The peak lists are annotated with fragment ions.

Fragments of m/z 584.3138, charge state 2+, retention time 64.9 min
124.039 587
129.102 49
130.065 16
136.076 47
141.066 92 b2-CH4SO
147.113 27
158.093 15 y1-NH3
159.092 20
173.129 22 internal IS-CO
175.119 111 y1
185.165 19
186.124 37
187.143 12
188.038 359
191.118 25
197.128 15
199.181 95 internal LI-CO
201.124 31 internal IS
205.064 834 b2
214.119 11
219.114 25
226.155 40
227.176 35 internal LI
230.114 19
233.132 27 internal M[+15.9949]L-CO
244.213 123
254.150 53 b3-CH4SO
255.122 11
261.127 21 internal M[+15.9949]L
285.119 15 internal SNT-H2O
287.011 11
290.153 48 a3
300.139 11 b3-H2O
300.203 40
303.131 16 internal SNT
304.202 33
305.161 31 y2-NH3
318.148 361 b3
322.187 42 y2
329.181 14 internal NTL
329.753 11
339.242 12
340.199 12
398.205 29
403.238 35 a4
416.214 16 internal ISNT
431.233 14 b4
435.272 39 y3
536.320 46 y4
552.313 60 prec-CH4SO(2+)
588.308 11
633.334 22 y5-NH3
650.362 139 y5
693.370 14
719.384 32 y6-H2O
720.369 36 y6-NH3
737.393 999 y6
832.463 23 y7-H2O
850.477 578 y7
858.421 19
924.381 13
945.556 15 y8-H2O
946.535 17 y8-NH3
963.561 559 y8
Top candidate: GM[+15.9949]LISNTLFR
Match confidence: very high
Other candidates: none in contention
Molecular formula: C51H86N14O15S
Theoretical neutral mass: 1166.6118 Da
Mass error: +1.1 ppm
Bond coverage: 8 of 9

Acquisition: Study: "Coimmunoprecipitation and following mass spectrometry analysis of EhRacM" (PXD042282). Derived from Entamoeba histolytica HM-1:IMSS. The sample was digested using trypsin. Instrument for these spectra: Orbitrap Fusion Lumos.